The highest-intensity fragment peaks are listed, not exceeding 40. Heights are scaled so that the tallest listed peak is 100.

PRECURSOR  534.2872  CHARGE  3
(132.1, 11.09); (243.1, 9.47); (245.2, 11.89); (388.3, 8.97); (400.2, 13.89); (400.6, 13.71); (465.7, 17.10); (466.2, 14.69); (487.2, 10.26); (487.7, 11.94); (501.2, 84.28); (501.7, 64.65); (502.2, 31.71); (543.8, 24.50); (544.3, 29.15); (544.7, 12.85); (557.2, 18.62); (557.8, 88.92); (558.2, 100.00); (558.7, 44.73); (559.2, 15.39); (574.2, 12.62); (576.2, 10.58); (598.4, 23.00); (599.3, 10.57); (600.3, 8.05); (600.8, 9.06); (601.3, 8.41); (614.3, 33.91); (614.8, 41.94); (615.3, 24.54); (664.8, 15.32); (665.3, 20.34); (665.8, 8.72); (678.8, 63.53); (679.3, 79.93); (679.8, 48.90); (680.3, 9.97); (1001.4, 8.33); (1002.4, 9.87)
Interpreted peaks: y(1)+ +I at 132.1 | y(2)+ +L at 245.2 | y(4)+ +IE at 487.2 | y(9)+ at 1002.4 | b(4)++ at 243.1 | b(7)++ +NAE at 400.2 | b(8)++ +M at 465.7 | b(9)+ +A at 1001.4 | b(9)++ at 501.2 | b(10)++ +I at 558.2 | b(11)++ +I at 614.8 | b(12)++ +E at 679.3
Candidate peptides:
#1 RRGDNAEMAIIELI: 0.99
Modified residues: none
Formula: C67H117N21O22S
Calculated mass: 1599.8403 Da
Matched intensity: 37%
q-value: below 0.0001
Order taken from the database: R1-D4, A6-E7

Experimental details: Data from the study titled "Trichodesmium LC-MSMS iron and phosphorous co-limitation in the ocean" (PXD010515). Source species: Trichodesmium erythraeum IMS101. The sample: strain: IMS101. Enzyme: trypsin. Data were collected on Orbitrap Fusion. Fragment tolerance: 0.5 m/z.